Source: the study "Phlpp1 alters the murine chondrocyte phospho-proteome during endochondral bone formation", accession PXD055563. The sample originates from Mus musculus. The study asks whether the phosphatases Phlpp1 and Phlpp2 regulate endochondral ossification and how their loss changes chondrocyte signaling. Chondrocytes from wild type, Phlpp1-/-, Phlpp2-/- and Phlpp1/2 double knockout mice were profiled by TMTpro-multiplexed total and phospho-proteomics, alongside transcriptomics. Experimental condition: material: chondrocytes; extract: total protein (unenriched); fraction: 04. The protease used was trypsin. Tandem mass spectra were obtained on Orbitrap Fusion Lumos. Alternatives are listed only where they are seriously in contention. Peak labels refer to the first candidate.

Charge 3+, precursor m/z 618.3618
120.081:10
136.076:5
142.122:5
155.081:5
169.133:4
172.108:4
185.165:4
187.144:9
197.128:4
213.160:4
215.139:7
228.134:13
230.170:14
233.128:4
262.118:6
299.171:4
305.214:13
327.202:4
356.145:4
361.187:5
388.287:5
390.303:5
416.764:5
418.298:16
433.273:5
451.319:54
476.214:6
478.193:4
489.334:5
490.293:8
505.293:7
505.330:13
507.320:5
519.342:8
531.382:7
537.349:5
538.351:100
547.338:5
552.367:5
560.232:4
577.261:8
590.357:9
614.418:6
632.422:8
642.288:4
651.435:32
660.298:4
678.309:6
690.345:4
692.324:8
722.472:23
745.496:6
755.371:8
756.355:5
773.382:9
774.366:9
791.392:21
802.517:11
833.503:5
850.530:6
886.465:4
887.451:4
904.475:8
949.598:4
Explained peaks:
538.351: y2
451.319: y1
651.435: y3
722.472: y4
791.392: b7
228.134: internal VQ
305.214: tag ion
120.081: F immonium
774.366: b7-NH3
773.382: b7-H2O
187.144: a2
692.324: b6
904.475: b8
215.139: b2
262.118: internal FN
476.214: internal DFNV
850.530: y5
361.187: internal FNV
416.764: y5-H2O(2+)
833.503: y5-NH3
886.465: b8-H2O
327.202: internal NVI
949.598: y6
887.451: b8-NH3
197.128: b2-H2O
478.193: internal TDFN
299.171: internal VQA
185.165: internal VI-CO
213.160: internal VI
Matches:
1. LTTDFNVIVQALSK[TMTpro], 99%
Formula: C78[13C]7H142N18[15N]2O25; Mass error: +0.3 ppm; Explained intensity: 63%; Protein: Lupus La protein homolog (Ssb, P32067); Protein positions: 61-74; Species: Mus musculus